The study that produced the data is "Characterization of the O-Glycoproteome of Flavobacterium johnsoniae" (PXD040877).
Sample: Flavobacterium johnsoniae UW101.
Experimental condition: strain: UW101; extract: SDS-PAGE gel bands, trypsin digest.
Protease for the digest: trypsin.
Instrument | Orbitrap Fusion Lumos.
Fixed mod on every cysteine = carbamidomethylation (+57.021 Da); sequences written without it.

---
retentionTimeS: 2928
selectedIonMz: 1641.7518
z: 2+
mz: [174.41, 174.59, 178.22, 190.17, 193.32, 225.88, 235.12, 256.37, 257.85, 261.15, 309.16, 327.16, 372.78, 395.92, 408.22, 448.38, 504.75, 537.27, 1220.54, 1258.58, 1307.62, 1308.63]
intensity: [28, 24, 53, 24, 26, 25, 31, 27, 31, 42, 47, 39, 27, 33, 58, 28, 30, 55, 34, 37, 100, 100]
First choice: GYNPQTASSLSNPNAGGPFDPLESNMVEFGGK, about even, 60%
Assignments: 261.15 (y3), 309.16 (int. PQT-H2O), 327.16 (int. PQT), 408.22 (y4), 537.27 (y5), 1220.54 (b12), 1307.62 (y12), 1308.63 (y12 isotope)